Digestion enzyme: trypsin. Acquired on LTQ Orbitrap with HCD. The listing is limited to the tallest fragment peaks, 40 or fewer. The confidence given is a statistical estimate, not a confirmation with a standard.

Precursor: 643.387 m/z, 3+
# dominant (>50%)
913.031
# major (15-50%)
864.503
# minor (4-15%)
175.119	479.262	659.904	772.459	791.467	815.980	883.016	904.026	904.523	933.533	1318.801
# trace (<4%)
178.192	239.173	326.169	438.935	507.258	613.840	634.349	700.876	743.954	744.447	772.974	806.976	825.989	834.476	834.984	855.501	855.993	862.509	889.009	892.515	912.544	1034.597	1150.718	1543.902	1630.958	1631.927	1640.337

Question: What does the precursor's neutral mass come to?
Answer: Mass (neutral) 1927.139 Da, computed as (m/z − 1.00728) × 3.

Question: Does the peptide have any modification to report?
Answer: Yes, it carries a deuterated dimethyl label on the N-terminus, a deuterated dimethyl label on K11 and a deuterated dimethyl label on K15.

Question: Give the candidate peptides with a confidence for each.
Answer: [Dimethyl:2H(4)]-APPSGPAPAGK[Dimethyl:2H(4)]AAPK[Dimethyl:2H(4)]GTSNR (0.90)

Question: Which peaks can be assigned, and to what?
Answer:
| m/z | ion |
|---|---|
| 175.119 | y1 +R |
| 791.467 | y7 |
| 862.509 | y8 +A |
| 933.533 | y9 +A |
| 1150.718 | y11 +GK[Dimethyl:2H(4)] |
| 1318.801 | y13 +PA |
| 659.904 | y13(2+) |
| 743.954 | y15(2+) +PA |
| 1543.902 | y16 +G |
| 772.459 | y16(2+) |
| 1630.958 | y17 +S |
| 815.980 | y17(2+) |
| 864.503 | y18(2+) +P |
| 913.031 | y19(2+) +P |
| 806.976 | y17-H2O(2+) |
| 855.501 | y18-H2O(2+) |
| 855.993 | y18-NH3(2+) |
| 904.026 | y19-H2O(2+) |
| 904.523 | y19-NH3(2+) |
| 507.258 | int(PPSGPA) |

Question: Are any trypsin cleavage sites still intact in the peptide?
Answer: Missed cleavages: none.

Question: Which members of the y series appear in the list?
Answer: y1, y7, y8, y9, y11, y13, y15, y16, y17, y18 and y19.